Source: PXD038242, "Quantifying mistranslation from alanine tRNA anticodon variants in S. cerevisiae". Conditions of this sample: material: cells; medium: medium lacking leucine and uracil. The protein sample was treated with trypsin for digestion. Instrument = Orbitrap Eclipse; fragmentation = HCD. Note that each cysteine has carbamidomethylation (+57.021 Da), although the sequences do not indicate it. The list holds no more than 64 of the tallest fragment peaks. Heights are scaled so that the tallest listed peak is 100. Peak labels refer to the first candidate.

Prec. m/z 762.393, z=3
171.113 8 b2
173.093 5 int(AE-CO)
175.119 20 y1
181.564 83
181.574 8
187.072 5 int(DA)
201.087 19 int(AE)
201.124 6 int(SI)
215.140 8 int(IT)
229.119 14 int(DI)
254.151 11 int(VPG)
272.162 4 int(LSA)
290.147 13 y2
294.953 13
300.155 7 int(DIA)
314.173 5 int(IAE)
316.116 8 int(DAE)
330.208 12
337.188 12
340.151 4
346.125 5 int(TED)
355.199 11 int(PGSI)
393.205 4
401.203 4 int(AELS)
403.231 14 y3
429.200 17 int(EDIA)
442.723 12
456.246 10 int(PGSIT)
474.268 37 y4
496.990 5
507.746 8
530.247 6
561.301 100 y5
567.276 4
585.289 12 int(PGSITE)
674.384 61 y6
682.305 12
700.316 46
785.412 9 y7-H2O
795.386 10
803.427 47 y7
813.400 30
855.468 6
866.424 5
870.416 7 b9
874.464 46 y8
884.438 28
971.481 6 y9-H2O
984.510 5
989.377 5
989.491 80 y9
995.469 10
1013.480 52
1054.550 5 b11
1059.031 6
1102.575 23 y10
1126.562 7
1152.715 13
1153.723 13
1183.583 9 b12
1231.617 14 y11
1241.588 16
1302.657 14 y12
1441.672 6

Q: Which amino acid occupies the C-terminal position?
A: Arginine (R)

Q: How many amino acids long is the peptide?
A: Length: 22 residues.

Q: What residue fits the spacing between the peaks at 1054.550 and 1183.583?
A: The gap comes to 129.033. The residue that fits is glutamate (E), residue mass 129.043.

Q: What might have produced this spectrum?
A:
1) AVPGSITEDIAEIDAELSALDR [98%]

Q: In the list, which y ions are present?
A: y1, y2, y3, y4, y5, y6, y7, y8, y9, y10, y11 and y12.